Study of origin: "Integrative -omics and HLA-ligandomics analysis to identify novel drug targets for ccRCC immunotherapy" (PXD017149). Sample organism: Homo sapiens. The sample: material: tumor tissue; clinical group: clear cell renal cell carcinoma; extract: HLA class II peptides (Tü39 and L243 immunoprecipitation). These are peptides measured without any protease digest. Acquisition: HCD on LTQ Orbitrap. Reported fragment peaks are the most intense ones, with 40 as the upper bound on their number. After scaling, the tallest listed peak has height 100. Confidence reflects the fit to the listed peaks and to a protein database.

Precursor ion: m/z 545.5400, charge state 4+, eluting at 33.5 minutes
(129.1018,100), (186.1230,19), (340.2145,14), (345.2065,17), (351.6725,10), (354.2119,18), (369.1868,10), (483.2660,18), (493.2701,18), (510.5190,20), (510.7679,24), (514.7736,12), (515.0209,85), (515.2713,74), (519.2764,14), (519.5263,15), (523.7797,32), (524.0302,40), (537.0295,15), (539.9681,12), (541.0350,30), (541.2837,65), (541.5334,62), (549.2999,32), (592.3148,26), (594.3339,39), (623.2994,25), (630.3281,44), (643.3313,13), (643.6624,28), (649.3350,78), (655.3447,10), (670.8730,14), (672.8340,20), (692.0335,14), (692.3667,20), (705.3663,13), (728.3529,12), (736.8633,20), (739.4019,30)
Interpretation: (pyro)-QRTPKIQVYSRHPAENGKS
Estimated probability: 99%
Modified residues: cyclisation to pyroglutamate on the N-terminus | Chemical formula: C94H151N31O29 | Calculated monoisotopic mass: 2178.1294 Da | Precursor mass error: +0.7 ppm | Protein's organism: Homo sapiens | Observed mass: 2178.131 Da
Assigned peaks: 649.3350 b17³⁺; 541.2837 precursor-NH3⁴⁺; 541.5334 precursor-NH3⁴⁺ iso1; 630.3281 b16³⁺; 594.3339 b5; 739.4019 b12²⁺; 541.0350 precursor-H2O⁴⁺; 592.3148 b15³⁺; 623.2994 y11²⁺; 736.8633 y13²⁺; 672.8340 y12²⁺; 692.3667 b18³⁺ iso1; 186.1230 GK internal; 493.2701 b12³⁺; 354.2119 b6²⁺; 345.2065 b6-H2O²⁺; 692.0335 b18³⁺; 670.8730 b11²⁺; 728.3529 y13-NH3²⁺; 369.1868 b3; 351.6725 y7²⁺